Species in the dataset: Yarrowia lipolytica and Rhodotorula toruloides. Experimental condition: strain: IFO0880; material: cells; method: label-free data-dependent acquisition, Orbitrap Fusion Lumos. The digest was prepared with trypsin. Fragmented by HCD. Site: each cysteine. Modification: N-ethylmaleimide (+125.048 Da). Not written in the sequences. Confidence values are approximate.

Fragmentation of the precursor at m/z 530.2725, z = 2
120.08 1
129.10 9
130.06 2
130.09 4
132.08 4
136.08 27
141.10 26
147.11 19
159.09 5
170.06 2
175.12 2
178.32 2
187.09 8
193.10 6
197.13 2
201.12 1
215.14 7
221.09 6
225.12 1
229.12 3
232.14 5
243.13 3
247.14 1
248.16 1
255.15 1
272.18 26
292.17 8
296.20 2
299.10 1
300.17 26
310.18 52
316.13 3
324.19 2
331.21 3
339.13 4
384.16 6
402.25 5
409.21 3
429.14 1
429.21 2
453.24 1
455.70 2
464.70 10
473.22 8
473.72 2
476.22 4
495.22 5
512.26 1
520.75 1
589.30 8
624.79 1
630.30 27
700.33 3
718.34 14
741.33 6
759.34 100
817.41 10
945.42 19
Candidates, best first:
1. ELVELCTK 0.99
Mods: only the fixed ones
Formula: C46H78N10O16S
Intensity explained: 18%
Backbone bonds with an ion: 6 of 7
Precursor neutral mass: 1058.530 Da
Fragment ions: {"y1": 147.11, "y2": 248.16, "y3": 476.22, "y4": 589.30, "y5": 718.34, "y6": 817.41, "y6++": 409.21, "b2": 243.13, "y1-H2O": 129.10, "y1-NH3": 130.09, "y5-H2O": 700.33, "b2-H2O": 225.12, "b3-H2O": 324.19, "b4-H2O": 453.24, "a2": 215.14}